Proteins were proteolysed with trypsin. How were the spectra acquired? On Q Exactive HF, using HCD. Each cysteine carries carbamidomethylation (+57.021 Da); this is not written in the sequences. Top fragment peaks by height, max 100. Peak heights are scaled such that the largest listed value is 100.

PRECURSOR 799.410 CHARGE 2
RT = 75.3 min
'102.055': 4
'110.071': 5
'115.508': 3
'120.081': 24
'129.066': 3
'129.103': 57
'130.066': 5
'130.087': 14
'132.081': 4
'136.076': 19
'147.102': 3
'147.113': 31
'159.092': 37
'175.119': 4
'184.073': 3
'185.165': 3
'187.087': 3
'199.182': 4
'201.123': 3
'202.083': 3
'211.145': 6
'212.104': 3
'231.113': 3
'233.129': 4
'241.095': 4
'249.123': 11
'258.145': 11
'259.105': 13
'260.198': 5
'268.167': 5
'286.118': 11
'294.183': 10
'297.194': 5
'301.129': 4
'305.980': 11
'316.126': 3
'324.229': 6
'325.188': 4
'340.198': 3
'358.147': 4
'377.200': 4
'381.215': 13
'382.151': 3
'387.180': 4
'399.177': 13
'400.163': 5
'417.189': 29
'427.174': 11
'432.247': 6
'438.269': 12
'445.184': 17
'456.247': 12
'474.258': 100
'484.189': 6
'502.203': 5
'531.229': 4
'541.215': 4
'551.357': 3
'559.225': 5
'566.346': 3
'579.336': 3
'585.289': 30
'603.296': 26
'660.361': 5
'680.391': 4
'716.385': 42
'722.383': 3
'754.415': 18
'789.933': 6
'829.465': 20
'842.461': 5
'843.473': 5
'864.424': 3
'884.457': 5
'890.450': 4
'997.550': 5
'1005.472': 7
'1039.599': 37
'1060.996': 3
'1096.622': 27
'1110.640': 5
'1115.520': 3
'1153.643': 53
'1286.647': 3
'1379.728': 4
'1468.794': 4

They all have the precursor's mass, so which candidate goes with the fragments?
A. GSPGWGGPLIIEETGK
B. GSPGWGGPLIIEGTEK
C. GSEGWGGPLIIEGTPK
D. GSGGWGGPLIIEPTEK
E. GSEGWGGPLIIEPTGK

D. Matches (b and y ions) = 1 for A, 2 for B, 1 for C, 14 for D and 1 for E.

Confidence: 90%
Ions assigned: 102.055 -> imm(E) | 129.103 -> y1-H2O | 130.087 -> y1-NH3 | 147.113 -> y1 | 159.092 -> imm(W) | 184.073 -> b3-H2O | 202.083 -> b3 | 211.145 -> internal PL | 212.104 -> internal GGP | 241.095 -> b4-H2O | 258.145 -> y2-H2O | 259.105 -> b4 | 268.167 -> internal GPL | 301.129 -> internal GGW | 324.229 -> internal PLI | 325.188 -> internal GGPL | 358.147 -> internal GGWG | 377.200 -> y3 | 417.189 -> a5 | 427.174 -> b5-H2O | 445.184 -> b5 | 456.247 -> y4-H2O | 474.258 -> y4 | 484.189 -> b6-H2O | 502.203 -> b6 | 531.229 -> a7 | 541.215 -> b7-H2O | 559.225 -> b7 | 585.289 -> y5-H2O | 603.296 -> y5 | 716.385 -> y6 | 829.465 -> y7 | 864.424 -> b10-H2O | 1039.599 -> y9 | 1096.622 -> y10 | 1153.643 -> y11 | 1379.728 -> y13-NH3